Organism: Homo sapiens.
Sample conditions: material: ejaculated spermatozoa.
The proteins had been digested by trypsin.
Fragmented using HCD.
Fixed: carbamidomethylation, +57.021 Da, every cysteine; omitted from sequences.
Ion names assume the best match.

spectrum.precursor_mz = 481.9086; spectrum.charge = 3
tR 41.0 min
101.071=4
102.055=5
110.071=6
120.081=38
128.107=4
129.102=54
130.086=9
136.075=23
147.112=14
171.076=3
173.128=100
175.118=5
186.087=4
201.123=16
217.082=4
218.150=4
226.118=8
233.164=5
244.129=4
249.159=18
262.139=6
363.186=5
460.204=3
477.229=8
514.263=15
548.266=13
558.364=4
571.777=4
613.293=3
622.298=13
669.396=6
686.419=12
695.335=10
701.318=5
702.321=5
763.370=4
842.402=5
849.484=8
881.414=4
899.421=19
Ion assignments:
y1: 147.112
y2: 262.139
y3: 363.186
y4: 477.229
y5: 548.266
y6: 695.335
y7: 842.402
y8: 899.421
y9++: 514.263
y10++: 571.777
y11++: 622.298
b2: 201.123
y1-H2O: 129.102
y1-NH3: 130.086
y2-H2O: 244.129
y4-NH3: 460.204
y8-H2O: 881.414
y11-H2O++: 613.293
a2: 173.128
internal AN: 186.087
internal TD: 217.082
Imm-F: 120.081
Assignment: SLTDKGFFANTDK 0.99
PTMs: none | Mass error: -0.1 ppm | Matched intensity: 73% | Protein match: Fibrous sheath-interacting protein 2 (FSIP2, Q5CZC0) | Location: 1327-1339 | Taxon: Homo sapiens | Neutral mass: 1442.704 Da | Order not fixed by the main ion series: S1-L2